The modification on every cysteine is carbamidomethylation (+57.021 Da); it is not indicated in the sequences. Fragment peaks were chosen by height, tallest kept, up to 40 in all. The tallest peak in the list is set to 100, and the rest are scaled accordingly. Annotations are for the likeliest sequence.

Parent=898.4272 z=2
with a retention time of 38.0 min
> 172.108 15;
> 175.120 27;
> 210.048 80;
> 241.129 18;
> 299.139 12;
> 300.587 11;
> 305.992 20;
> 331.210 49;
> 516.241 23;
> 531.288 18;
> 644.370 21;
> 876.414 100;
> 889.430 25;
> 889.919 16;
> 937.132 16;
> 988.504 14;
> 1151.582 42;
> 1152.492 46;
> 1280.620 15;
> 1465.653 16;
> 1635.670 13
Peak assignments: 175.12 = y1, 241.13 = b2-NH3, 331.21 = y3, 516.24 = b4, 531.29 = y5, 644.37 = y6, 889.43 = precursor-H2O++, 889.92 = precursor-NH3++, 988.50 = y9, 1151.58 = y10, 1152.49 = b9, 1280.62 = y11, 1465.65 = b12
Top hit: TREEEYNTEIAEVGR - 99%
Mods: none | Formula: C74H118N22O30 | Theoretical neutral mass: 1794.8384 Da | Precursor mass error: +0.8 ppm | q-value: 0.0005 | From protein: Ketol-acid reductoisomerase (NADP(+)) (ilvC, Q18C83) | Organism: Clostridioides difficile | Neutral mass: 1794.840 Da | Order taken from the database: T1-E4, N7-E9, A11-E12, V13-G14

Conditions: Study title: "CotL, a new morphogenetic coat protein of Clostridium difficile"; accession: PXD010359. The biological source of the sample is Clostridioides difficile 630. Protease: trypsin. Recorded with HCD fragmentation (instrument: Q Exactive HF).